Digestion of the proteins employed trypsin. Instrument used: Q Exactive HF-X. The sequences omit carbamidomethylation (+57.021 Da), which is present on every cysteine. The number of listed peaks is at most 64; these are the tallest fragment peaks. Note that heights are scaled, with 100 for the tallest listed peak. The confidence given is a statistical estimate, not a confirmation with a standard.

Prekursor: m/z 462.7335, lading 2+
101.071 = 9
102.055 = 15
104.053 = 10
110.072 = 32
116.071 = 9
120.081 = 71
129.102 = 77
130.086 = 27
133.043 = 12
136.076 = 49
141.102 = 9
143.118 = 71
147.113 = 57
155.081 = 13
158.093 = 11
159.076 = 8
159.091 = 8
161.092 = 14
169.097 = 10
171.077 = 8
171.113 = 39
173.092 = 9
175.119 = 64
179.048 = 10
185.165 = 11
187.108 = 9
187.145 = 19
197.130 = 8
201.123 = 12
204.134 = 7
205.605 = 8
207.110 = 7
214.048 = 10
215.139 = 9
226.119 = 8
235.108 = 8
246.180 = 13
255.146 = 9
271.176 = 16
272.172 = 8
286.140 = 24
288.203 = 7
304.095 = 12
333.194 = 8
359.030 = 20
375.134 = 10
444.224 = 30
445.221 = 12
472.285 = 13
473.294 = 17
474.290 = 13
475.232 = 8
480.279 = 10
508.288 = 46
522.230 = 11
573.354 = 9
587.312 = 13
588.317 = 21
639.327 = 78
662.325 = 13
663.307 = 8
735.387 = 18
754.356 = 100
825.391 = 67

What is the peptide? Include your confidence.
VADMGYLR
ID confidence: 0.99

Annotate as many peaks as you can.
104.053 -> immonium M; 136.076 -> immonium Y; 143.118 -> a2; 158.093 -> y1-NH3; 171.113 -> b2; 175.119 -> y1; 271.176 -> y2-NH3; 286.140 -> b3; 288.203 -> y2; 304.095 -> int(DMG); 375.134 -> int(ADMG); 508.288 -> y4; 639.327 -> y5; 754.356 -> y6; 825.391 -> y7